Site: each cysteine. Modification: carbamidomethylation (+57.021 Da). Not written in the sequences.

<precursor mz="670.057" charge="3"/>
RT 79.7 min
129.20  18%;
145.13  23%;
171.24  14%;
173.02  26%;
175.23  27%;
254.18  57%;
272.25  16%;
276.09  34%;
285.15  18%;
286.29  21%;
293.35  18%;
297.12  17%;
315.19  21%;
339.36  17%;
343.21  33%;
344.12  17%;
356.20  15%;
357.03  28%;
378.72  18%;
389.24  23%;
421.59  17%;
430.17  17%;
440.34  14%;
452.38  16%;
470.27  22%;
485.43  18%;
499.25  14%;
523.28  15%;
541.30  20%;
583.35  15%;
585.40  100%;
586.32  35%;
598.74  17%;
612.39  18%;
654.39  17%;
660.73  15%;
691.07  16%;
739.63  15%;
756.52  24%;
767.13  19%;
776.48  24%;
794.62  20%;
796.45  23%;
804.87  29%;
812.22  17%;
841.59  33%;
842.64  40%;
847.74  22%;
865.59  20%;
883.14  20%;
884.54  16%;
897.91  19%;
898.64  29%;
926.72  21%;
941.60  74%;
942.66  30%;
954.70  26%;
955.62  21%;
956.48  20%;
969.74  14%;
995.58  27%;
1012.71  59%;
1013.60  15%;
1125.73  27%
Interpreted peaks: none
Candidate peptides: unknown
Precursor neutral mass: 2007.149 Da

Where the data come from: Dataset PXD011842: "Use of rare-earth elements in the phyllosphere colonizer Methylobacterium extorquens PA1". The sample originates from Methylorubrum extorquens PA1. Sample details: strain: PA1; material: bacterial cells. Digestion enzyme: trypsin. Spectra from Orbitrap Fusion, fragmentation method HCD. Fragments were measured at unit resolution, so match them within 0.5 m/z.